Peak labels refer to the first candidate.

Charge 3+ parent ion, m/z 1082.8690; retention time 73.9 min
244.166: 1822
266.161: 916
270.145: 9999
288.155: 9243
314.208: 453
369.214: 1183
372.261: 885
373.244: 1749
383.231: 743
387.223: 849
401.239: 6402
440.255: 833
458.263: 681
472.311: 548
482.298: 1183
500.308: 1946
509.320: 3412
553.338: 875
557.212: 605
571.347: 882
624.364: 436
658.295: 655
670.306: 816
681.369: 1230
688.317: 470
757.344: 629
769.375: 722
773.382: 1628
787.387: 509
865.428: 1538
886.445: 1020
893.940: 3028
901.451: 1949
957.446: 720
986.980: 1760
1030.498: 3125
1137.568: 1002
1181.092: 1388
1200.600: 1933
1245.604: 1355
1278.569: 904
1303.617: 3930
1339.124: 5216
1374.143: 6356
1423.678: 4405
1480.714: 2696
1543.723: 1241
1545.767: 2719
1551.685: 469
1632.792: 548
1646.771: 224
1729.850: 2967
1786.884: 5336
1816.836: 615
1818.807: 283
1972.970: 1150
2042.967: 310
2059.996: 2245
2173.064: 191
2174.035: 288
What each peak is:
244.166 → y2 +PK
372.261 → y3 +K
509.320 → y4 +H
681.369 → y6 +GD
901.451 → y8 +GY
1200.600 → y11 +GEL
1545.767 → y14 +PTF
773.382 → y14 2+
1632.792 → y15 +S
1729.850 → y16 +P
865.428 → y16 2+
1786.884 → y17 +G
893.940 → y17 2+
1972.970 → y18 +W
986.980 → y18 2+
2059.996 → y19 +S
1030.498 → y19 2+
2173.064 → y20 +I
1137.568 → y21 2+ +T
1181.092 → y22 2+ +S
1245.604 → y23 2+ +E
1374.143 → y26 2+ +AAD
1423.678 → y27 2+ +V
288.155 → b3 +SSI
401.239 → b4 +I
500.308 → b5 +V
571.347 → b6 +A
886.445 → b9 +ADE
2042.967 → y19-NH3
270.145 → b3-H2O
383.231 → b4-H2O
482.298 → b5-H2O
553.338 → b6-H2O
624.364 → b7-H2O
373.244 → a4
472.311 → a5
266.161 → internal-HK
314.208 → internal-SII
Candidates, best first:
1. SSIIVAADESTISWGPSPTFGELGYGDHKPK, almost certain
Modifications: none; Molecular formula: C146H220N36O48; Mass error: -0.9 ppm; Matched intensity: 78%; Backbone bonds with an ion: 20 of 30; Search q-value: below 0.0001; Observed mass: 3245.585 Da; Stretches of unproven order: S1-I3, A7-D8, P18-F20, G21-L23, G24-Y25, G26-D27, P30-K31

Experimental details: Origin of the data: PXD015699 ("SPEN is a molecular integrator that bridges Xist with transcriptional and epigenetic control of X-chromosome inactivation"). Sample organism: Mus musculus. Sample details: material: nuclear extract; extract: GFP-trap immunoprecipitate. Protein cleavage by trypsin. Instrument: Q Exactive HF-X; fragmentation: HCD.